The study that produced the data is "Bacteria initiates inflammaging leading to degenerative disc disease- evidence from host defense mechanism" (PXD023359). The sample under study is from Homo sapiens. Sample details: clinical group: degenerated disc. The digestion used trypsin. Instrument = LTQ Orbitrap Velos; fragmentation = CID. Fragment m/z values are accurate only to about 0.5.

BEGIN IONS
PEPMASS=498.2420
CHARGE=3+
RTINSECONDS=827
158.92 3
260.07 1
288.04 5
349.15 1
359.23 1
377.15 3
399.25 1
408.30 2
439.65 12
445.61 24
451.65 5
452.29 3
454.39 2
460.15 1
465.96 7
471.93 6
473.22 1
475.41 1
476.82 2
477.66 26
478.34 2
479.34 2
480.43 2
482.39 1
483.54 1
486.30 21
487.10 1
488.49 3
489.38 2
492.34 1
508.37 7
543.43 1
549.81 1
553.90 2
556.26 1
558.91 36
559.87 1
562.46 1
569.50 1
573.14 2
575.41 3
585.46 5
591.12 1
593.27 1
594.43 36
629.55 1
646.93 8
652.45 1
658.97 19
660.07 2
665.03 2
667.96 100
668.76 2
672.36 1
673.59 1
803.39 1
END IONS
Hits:
1. GTFATLSE[Methyl]LHC[Carbamidomethyl]DK, 45%
2. GTFATLSELHC[Carbamidomethyl]D[Methyl]K, 40%
The fragments leave the site open.
Neutral mass: 1491.704 Da
Peak labels (best match): 158.92 b(2)+ | 288.04 b(3)-H2O+ | 377.15 b(4)+ | 439.65 y(11)-H2O+++ | 445.61 y(11)+++ | 451.65 y(7)++ | 479.34 y(12)+++ | 508.37 y(8)++ | 558.91 y(9)++ or y(4)+ | 573.14 b(6)-H2O+ | 594.43 y(10)++ | 658.97 y(11)-H2O++ | 667.96 y(11)++